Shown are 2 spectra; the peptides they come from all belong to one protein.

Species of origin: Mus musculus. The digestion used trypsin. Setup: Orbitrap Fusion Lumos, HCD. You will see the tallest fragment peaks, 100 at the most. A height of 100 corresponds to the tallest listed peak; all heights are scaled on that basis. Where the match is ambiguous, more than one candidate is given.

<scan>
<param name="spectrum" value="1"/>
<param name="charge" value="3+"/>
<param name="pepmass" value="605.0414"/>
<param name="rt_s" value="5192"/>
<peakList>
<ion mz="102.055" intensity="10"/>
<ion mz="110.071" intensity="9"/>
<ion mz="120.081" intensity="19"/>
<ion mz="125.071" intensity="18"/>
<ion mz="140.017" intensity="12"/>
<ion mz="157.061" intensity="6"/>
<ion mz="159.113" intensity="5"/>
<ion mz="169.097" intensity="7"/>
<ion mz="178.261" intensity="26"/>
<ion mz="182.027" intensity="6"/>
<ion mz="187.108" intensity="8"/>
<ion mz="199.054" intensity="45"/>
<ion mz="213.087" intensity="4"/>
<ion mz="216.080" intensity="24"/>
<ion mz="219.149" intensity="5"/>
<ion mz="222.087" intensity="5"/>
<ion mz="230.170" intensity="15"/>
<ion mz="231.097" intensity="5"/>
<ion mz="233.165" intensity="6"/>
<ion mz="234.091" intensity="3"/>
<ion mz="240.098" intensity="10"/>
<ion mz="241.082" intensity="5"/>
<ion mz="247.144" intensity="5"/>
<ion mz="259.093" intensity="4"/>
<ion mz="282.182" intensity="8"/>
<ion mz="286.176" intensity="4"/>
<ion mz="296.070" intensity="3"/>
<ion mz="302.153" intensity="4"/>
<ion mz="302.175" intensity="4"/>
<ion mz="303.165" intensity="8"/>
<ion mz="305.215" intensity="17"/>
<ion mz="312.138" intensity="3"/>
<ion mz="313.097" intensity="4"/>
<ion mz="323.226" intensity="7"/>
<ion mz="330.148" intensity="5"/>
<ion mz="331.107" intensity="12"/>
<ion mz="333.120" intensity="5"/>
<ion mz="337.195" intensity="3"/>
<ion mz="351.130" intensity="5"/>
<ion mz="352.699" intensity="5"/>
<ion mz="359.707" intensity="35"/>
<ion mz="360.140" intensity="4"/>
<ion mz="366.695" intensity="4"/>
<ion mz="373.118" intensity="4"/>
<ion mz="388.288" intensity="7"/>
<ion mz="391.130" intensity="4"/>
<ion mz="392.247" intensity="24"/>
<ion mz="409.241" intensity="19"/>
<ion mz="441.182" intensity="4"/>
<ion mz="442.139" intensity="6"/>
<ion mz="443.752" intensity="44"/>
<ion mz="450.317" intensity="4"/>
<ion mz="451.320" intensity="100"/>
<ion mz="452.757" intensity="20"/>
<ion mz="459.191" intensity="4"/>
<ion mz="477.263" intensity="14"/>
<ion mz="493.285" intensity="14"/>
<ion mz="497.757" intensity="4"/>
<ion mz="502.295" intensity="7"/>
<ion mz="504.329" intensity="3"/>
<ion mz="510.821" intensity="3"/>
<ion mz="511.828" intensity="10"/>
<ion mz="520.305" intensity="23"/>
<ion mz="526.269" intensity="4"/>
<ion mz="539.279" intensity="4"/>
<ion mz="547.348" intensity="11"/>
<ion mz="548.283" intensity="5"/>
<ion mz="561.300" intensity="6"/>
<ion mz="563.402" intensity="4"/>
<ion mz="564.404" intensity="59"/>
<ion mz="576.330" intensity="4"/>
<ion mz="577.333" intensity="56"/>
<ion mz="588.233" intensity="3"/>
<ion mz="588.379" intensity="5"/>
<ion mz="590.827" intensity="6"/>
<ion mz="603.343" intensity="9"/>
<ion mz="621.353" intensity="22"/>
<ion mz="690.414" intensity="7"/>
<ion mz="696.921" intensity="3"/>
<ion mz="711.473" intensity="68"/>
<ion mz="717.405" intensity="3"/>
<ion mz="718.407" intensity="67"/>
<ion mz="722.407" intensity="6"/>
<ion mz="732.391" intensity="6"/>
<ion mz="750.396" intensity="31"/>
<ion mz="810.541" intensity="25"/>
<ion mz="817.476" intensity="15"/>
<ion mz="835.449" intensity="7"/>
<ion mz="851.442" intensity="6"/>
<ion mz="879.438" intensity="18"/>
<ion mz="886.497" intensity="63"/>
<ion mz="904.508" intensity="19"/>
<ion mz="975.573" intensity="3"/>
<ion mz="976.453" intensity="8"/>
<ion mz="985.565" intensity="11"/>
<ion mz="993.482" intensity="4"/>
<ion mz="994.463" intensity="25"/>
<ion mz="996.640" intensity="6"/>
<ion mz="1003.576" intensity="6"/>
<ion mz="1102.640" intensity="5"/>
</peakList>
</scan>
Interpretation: (+304.21)-GDQIVSVVFIK(+304.21)
Confidence: 99%
Annotated peaks: [(451.320, "y(1)"), (564.404, "y(2)"), (711.473, "y(3)"), (810.541, "y(4)"), (996.640, "y(6)"), (477.263, "b(2)"), (718.407, "b(4)"), (817.476, "b(5)"), (904.508, "b(6)"), (1003.576, "b(7)"), (1102.640, "b(8)"), (886.497, "b(6)-H2O"), (985.565, "b(7)-H2O"), (577.333, "a(3)"), (690.414, "a(4)"), (159.113, "internal VS-CO"), (169.097, "internal VS-H2O"), (187.108, "internal VS"), (219.149, "internal VF-CO"), (247.144, "internal VF"), (286.176, "internal VSV"), (120.081, "imm. F"), (305.215, "whole tag")]

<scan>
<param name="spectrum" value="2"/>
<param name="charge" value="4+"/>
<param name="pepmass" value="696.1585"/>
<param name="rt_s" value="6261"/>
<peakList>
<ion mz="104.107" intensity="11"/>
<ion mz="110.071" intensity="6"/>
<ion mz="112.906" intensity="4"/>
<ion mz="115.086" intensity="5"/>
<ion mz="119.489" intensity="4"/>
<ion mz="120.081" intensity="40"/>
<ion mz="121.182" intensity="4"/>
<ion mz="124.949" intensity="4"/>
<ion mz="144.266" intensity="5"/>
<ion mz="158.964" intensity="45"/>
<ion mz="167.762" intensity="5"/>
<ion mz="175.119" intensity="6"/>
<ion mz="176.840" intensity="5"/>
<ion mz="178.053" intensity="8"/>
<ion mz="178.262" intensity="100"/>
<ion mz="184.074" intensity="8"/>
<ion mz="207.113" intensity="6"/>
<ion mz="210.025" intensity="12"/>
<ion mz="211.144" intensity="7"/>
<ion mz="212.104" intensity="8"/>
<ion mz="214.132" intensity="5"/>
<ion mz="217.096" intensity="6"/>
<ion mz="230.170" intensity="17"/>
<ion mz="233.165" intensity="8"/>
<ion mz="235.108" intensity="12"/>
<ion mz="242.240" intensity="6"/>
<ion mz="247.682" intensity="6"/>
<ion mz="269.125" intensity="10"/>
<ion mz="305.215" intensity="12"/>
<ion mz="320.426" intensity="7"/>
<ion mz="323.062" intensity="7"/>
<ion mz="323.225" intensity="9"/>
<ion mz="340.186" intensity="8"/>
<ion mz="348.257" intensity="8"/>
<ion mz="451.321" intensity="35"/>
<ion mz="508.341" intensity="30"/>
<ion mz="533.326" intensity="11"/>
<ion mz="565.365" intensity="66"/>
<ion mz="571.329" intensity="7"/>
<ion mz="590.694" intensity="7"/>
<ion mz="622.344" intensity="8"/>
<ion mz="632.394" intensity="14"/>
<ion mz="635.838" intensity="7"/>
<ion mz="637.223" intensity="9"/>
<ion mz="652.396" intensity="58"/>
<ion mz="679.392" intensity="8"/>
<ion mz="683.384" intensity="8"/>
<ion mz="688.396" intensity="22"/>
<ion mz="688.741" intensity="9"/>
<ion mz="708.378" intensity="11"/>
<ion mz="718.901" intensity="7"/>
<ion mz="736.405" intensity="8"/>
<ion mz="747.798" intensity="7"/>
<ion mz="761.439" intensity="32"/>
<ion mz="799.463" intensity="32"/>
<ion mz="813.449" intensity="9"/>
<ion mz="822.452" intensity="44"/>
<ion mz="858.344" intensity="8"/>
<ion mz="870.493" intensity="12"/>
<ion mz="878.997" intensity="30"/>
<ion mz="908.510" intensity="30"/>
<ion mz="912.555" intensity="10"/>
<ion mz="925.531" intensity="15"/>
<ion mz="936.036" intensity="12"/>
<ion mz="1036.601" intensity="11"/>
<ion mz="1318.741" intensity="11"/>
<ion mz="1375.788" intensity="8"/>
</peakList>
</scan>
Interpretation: LDVEFK(+304.21)PLEPNGILLFSGGK(+304.21)
Confidence: 99%
Annotated peaks: [(451.321, "y(1)"), (508.341, "y(2)"), (565.365, "y(3)"), (652.396, "y(4)"), (799.463, "y(5)"), (912.555, "y(6)"), (1036.601, "b(6)"), (1375.788, "b(9)"), (688.396, "b(9)(2+)"), (822.452, "b(12)(2+)"), (878.997, "b(13)(2+)"), (679.392, "b(9)-H2O(2+)"), (813.449, "b(12)-H2O(2+)"), (207.113, "internal FS-CO"), (211.144, "internal PL"), (212.104, "internal PN"), (217.096, "internal FS-H2O"), (235.108, "internal FS"), (269.125, "internal PNG"), (340.186, "internal PLE"), (120.081, "imm. F"), (305.215, "whole tag")]

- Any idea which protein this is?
  Basement membrane-specific heparan sulfate proteoglycan core protein (Hspg2, Q05793).